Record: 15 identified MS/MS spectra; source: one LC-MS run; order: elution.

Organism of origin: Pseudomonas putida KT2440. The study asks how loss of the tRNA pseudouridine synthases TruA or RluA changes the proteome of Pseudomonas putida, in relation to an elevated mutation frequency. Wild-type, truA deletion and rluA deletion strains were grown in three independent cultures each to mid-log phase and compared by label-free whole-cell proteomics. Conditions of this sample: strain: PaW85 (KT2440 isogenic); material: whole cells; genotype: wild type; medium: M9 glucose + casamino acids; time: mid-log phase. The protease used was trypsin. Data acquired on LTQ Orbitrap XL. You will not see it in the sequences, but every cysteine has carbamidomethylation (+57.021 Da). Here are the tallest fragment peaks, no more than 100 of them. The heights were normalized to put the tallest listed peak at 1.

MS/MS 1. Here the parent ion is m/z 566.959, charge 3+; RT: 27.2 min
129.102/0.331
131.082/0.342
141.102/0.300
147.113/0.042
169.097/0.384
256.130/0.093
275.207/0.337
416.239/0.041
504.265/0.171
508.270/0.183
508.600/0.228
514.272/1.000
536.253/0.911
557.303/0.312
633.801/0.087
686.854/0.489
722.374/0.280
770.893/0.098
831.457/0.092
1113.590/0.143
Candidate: SAPASTAPANPDKTDKK, probability 90%
Backbone bonds with an ion: 7 of 16; Measured neutral mass: 1697.855 Da; Residues whose order the peaks leave open: S1-A2, S5-A7, P8-N10, P11-D15
Matched peaks: 129.102 y1-H2O+, 131.082 a2+, 147.113 y1+, 256.130 b3+, 275.207 y2+, 416.239 y7++, 514.272 y15+++, 557.303 y10++, 686.854 y13++, 722.374 y14++, 770.893 y15++, 831.457 y7+, 1113.590 y10+

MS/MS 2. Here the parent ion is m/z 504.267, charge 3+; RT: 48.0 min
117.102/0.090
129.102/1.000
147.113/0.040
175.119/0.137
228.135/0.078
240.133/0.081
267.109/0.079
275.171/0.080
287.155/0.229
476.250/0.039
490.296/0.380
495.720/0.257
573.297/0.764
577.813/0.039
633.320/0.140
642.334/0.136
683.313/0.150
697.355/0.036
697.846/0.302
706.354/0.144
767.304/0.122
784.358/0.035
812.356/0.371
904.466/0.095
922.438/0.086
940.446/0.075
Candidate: VQEHIEDAVSKGAK, probability 99%
Backbone bonds with an ion: 8 of 13; Measured neutral mass: 1509.779 Da; Residues whose order the peaks leave open: H4-I5, E6-A8, S10-K11, G12-A13
Matched peaks: 129.102 y1-H2O+, 147.113 y1+, 228.135 b2+, 275.171 y3+, 490.296 y5+, 577.813 y11++, 633.320 y12-H2O++, 642.334 y12++, 697.355 y13-H2O++, 697.846 y13-NH3++, 706.354 y13++, 904.466 y9+, 922.438 b8+
Likely interfering peptide: SREFYEKPTAER, 3+, precursor 504.92. Ions: 175.119 y1+, 573.297 y5+, 683.313 b5+, 812.356 b6+, 940.446 b7+

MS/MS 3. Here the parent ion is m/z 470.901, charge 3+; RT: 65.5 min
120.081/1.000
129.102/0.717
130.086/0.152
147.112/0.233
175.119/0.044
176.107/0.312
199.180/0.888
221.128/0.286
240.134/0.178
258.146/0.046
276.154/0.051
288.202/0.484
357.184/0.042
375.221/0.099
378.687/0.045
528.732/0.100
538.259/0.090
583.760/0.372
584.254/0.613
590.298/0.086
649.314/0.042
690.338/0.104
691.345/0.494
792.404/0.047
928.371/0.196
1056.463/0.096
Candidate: LLQKCDYDVEK, probability 99%
Backbone bonds with an ion: 6 of 10; Measured neutral mass: 1409.681 Da; Residues whose order the peaks leave open: L2-Q3, C5-D8
Matched peaks: 129.102 y1-H2O+, 130.086 y1-NH3+, 147.112 y1+, 199.180 a2+, 258.146 y2-H2O+, 276.154 y2+, 375.221 y3+, 528.732 y8++, 583.760 y9-H2O++, 584.254 y9-NH3++, 649.314 y10++, 928.371 y7+, 1056.463 y8+

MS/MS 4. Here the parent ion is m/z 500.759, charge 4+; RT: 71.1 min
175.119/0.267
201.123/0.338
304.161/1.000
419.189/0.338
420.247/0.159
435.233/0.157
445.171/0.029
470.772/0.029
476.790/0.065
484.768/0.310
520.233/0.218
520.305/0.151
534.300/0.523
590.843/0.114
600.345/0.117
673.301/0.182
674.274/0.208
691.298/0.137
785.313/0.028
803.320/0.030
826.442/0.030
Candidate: DLKANGNRVVLEGNTDER, probability 99%
Backbone bonds with an ion: 9 of 17; Measured neutral mass: 1999.007 Da; Residues whose order the peaks leave open: D1-R8, G13-N14
Matched peaks: 175.119 y1+, 201.123 a2+, 304.161 y2+, 419.189 y3+, 435.233 b8++, 484.768 b9++, 520.233 y4+, 534.300 b10++, 590.843 b11++, 674.274 y6-NH3+, 691.298 y6+, 803.320 y7-NH3+

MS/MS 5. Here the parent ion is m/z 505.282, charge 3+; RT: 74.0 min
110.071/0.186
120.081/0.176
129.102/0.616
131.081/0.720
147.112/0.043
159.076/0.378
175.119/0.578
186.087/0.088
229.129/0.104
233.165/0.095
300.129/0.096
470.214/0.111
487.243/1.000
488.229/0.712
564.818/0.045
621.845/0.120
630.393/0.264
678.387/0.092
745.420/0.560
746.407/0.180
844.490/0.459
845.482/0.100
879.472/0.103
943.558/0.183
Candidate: SALNGQVVDGGAGLKK, probability 99%
Backbone bonds with an ion: 8 of 15; Measured neutral mass: 1512.824 Da; Residues whose order the peaks leave open: S1-A2, G5-Q6, G10-K15
Matched peaks: 129.102 y1-H2O+, 131.081 a2+, 147.112 y1+, 159.076 b2+, 186.087 int. GQ, 300.129 int. NGQ, 564.818 y12++, 621.845 y13++, 630.393 y7+, 678.387 y14++, 745.420 y8+, 844.490 y9+, 943.558 y10+

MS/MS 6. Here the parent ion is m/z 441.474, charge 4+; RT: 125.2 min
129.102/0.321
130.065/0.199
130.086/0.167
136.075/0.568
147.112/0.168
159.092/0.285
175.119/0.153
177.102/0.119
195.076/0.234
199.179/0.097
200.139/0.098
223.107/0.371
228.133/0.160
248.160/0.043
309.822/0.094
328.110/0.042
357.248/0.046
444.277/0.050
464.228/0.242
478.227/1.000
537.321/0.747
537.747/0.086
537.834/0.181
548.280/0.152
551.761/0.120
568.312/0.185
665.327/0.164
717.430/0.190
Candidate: RNEDRFHFINWTK, probability 99%
Backbone bonds with an ion: 6 of 12; Measured neutral mass: 1761.867 Da; Residues whose order the peaks leave open: R1-H7
Matched peaks: 129.102 y1-H2O+, 130.086 y1-NH3+, 147.112 y1+, 159.092 imm W, 248.160 y2+, 478.227 b7++, 548.280 y4+, 551.761 b8++, 665.327 b10++

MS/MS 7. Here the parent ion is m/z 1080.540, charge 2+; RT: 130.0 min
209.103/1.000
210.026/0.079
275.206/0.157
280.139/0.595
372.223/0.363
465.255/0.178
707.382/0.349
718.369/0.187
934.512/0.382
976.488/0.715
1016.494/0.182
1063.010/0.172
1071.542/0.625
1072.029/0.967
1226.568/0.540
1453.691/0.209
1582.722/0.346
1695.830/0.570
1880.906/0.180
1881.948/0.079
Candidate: AHAGKLENIFETMGQEEKK, probability 90%
Backbone bonds with an ion: 8 of 18; Measured neutral mass: 2159.065 Da; Residues whose order the peaks leave open: A1-H2, G4-K5, N8-I9, F10-M13, G14-E17
Matched peaks: 209.103 b2+, 275.206 y2+, 280.139 b3+, 465.255 b5+, 707.382 b7+, 718.369 y6+, 934.512 b9+, 976.488 y17++, 1072.029 precursor-NH3++, 1226.568 y10+, 1453.691 y12+, 1582.722 y13+, 1695.830 y14+

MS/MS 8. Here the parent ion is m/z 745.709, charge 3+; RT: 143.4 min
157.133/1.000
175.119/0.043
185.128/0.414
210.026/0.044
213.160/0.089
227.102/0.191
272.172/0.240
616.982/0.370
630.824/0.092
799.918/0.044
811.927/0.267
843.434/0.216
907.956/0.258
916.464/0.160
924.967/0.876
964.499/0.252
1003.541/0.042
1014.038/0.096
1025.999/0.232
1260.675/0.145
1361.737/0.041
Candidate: AISDPEFNTGTVETDKELLR, probability 90%
Backbone bonds with an ion: 7 of 19; Measured neutral mass: 2234.105 Da; Residues whose order the peaks leave open: A1-I2, S3-D4, P5-E6, F7-N8, G10-V12, E13-L19
Matched peaks: 157.133 a2+, 175.119 y1+, 185.128 b2+, 227.102 int. PE, 811.927 y14++, 916.464 y16-NH3++, 924.967 y16++, 1003.541 y8+, 1025.999 y18++, 1260.675 y11+, 1361.737 y12+

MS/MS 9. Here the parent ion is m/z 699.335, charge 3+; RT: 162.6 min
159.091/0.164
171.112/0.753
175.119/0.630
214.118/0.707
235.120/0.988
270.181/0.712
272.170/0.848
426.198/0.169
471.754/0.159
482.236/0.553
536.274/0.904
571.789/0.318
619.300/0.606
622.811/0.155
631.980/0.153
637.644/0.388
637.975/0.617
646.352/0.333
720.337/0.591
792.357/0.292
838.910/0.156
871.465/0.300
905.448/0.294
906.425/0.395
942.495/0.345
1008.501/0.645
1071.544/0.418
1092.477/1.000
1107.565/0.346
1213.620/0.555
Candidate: NAPHTAAELVGEWTHGYSR, probability 99%
Backbone bonds with an ion: 10 of 18; Measured neutral mass: 2094.983 Da; Residues whose order the peaks leave open: N1-A2, P3-H4, T5-E8, G11-E12, G16-S18
Matched peaks: 159.091 imm W, 175.119 y1+, 270.181 int. LVG, 482.236 y4+, 619.300 y5+, 637.644 y17+++, 637.975 y17+++ isotope, 720.337 y6+, 792.357 b8+, 838.910 y15++, 905.448 b9+, 906.425 y7+, 1092.477 y9+

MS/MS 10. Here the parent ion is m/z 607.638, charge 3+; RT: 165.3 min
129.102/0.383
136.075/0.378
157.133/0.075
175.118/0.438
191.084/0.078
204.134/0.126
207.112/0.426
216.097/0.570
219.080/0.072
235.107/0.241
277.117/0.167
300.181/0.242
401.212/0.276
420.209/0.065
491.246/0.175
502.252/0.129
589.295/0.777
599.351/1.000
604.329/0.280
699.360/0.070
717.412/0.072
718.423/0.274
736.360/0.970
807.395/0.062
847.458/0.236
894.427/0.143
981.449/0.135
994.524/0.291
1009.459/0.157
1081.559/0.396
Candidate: SQVAALEIDSAFSTPER, probability 99%
Backbone bonds with an ion: 9 of 16; Measured neutral mass: 1819.892 Da; Residues whose order the peaks leave open: S1-Q2, V3-E7, S13-T14, P15-E16
Matched peaks: 175.118 y1+, 207.112 int. FS-CO, 216.097 b2+, 235.107 int. FS, 401.212 y3+, 589.295 y5+, 699.360 b7+, 736.360 y6+, 807.395 y7+, 894.427 y8+, 1009.459 y9+

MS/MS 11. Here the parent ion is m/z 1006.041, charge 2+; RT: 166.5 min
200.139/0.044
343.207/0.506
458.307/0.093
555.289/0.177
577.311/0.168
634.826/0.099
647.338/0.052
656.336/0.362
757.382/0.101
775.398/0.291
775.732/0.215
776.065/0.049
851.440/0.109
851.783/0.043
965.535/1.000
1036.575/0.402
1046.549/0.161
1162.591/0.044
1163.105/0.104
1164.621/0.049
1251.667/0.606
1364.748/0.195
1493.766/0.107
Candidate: LAVAYEISQAPVITPDPAR, probability 90%
Backbone bonds with an ion: 9 of 18; Measured neutral mass: 2010.067 Da; Residues whose order the peaks leave open: L1-Y5, P11-I13, P15-D16, P17-R19
Matched peaks: 343.207 y3+, 555.289 y5+, 647.338 b6+, 656.336 y6+, 965.535 y9+, 1036.575 y10+, 1046.549 b10+, 1164.621 y11+, 1251.667 y12+, 1364.748 y13+, 1493.766 y14+

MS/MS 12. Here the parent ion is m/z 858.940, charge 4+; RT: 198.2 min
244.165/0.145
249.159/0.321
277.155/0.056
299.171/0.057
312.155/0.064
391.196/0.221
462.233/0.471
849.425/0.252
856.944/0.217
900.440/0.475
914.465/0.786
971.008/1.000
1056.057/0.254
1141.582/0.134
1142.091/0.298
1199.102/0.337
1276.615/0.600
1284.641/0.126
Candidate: LYNAIQYGIDGNGLIDYDEVERLAVEHKPK, probability 90%
Backbone bonds with an ion: 10 of 29; Measured neutral mass: 3431.731 Da; Residues whose order the peaks leave open: L1-Y2, I5-I9, G11-N12, G13-L14, Y17-K28, P29-K30
Matched peaks: 244.165 y2+, 249.159 a2+, 277.155 b2+, 299.171 int. NAI, 391.196 b3+, 462.233 b4+, 856.944 y14++, 914.465 y15++, 971.008 y16++, 1056.057 y18++, 1141.582 y20++, 1142.091 y20++ isotope, 1199.102 y21++

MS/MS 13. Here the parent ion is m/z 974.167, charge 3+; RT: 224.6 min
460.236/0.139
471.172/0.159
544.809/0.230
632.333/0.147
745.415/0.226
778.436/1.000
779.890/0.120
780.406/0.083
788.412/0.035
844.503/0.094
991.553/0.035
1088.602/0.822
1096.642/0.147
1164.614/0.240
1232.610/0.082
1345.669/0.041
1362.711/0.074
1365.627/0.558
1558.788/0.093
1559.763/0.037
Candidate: LKVYFEALEAPTPDEEPFVLDTLQR, probability 90%
Backbone bonds with an ion: 7 of 24; Measured neutral mass: 2919.479 Da; Residues whose order the peaks leave open: L1-A10, P11-T12, P13-E16, D21-R25
Matched peaks: 471.172 int. PDEE, 544.809 y9++, 632.333 y5+, 745.415 y6+, 779.890 y13++, 844.503 y7+, 991.553 y8+, 1088.602 y9+, 1164.614 b10+, 1362.711 b12+, 1558.788 y13+

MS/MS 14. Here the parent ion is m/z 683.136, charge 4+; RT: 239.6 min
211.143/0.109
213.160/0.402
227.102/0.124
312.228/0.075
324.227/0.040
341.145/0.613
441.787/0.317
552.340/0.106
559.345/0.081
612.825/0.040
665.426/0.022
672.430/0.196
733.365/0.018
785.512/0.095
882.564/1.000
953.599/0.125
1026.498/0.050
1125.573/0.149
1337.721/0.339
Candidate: VLVADNAAYAHVLPENVAPLIVELAK, probability 90%
Backbone bonds with an ion: 10 of 25; Measured neutral mass: 2728.515 Da; Residues whose order the peaks leave open: V1-L2, A4-H11, P14-V17, V22-K26
Matched peaks: 211.143 int. LP, 213.160 b2+, 227.102 int. PE, 312.228 b3+, 324.227 int. PLI, 341.145 int. PEN, 441.787 y8++, 552.340 int. PLIVE, 559.345 y5+, 612.825 b12++, 665.426 int. PLIVEL, 672.430 y6+, 785.512 y7+, 882.564 y8+, 953.599 y9+, 1125.573 b11+, 1337.721 b13+

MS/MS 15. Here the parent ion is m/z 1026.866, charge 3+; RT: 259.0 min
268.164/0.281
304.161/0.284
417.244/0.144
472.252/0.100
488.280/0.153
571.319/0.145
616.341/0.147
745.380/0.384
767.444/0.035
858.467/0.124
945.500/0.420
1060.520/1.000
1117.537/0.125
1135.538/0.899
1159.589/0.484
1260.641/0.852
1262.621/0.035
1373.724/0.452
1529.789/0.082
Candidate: GLAQVSM[Oxidation]EFGVPVAFGVLTVDSIEQAIER, probability 85% / none of these, probability 15%
Backbone bonds with an ion: 12 of 28; Measured neutral mass: 3077.576 Da; Residues whose order the peaks leave open: G1-V11, P12-V17, E28-R29
Matched peaks: 268.164 int. PVA, 304.161 y2+, 417.244 y3+, 472.252 int. PVAFG, 488.280 y4+, 571.319 int. PVAFGV, 616.341 y5+, 745.380 y6+, 858.467 y7+, 945.500 y8+, 1060.520 y9+, 1117.537 b11-H2O+, 1135.538 b11+, 1159.589 y10+, 1260.641 y11+, 1373.724 y12+